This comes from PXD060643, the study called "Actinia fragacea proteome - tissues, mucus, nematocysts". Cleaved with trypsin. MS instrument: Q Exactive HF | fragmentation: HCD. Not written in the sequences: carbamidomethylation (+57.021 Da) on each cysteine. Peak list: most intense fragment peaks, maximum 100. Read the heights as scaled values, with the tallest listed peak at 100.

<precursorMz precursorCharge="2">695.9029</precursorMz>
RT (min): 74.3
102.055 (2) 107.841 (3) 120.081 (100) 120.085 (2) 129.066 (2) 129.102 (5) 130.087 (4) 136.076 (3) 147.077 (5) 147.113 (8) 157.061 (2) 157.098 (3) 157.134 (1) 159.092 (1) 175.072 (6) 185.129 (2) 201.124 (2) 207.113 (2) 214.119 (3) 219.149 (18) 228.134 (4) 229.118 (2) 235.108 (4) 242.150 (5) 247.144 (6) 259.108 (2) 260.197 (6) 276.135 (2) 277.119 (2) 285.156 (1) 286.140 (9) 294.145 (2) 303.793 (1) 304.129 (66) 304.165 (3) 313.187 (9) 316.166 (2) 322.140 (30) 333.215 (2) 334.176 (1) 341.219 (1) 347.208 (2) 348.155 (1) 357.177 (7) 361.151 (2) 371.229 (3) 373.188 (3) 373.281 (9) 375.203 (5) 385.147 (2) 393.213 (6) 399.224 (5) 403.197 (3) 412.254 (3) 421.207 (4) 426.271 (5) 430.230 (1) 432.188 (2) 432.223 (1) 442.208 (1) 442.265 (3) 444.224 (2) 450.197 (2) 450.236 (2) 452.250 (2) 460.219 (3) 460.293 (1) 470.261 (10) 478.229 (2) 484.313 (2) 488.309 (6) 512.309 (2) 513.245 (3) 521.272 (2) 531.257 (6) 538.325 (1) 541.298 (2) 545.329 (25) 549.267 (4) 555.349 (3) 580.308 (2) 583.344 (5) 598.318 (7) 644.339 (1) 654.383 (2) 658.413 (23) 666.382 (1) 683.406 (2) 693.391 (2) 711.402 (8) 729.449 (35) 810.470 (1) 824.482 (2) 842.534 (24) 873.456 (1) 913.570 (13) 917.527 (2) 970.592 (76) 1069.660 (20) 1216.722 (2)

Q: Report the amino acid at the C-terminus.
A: K (lysine).

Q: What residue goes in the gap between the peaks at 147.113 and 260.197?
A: The two peaks differ by 113.084; this matches leucine or isoleucine (L/I), residue mass 113.084.

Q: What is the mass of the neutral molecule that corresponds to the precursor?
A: Computed: 1389.791 Da. Method: (m/z − 1.00728) × 2.

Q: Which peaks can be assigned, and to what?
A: y1 +K (147.113), y2 +I (260.197), y3 +L (373.281), y4 +D (488.309), y5 +G (545.329), y6 +I (658.413), y7 +A (729.449), y8 +I (842.534), y9 +A (913.570), y10 +G (970.592), y11 +V (1069.660), y12 +F (1216.722), b2 +SS (175.072), b3 +F (322.140), b4 +V (421.207), b5 +G (478.229), b6 +A (549.267), y1-H2O (129.102), y1-NH3 (130.087), b2-H2O (157.061), b3-H2O (304.129), b4-H2O (403.197), b5-H2O (460.219), b6-H2O (531.257), b7-H2O (644.339), a2 (147.077), a3 (294.145), a4 (393.213), a5 (450.236), a6 (521.272), internal-GA (129.066), internal-VG (157.098), internal-AI-CO (157.134), internal-AI (185.129), internal-DL-CO (201.124), internal-SF-CO (207.113), internal-FV-CO (219.149), internal-VGA (228.134), internal-DL (229.118), internal-SF (235.108), internal-GAI (242.150), internal-FV (247.144), internal-IGD (286.140), internal-FVG (304.165), internal-GAIA (313.187), internal-SFV-H2O (316.166), internal-SFV (334.176), internal-VGAI (341.219), internal-AIGD (357.177), internal-FVGA (375.203), internal-IGDL (399.224), F immonium (120.081)

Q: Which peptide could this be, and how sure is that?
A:
* SSFVGAIAIGDLIK, secure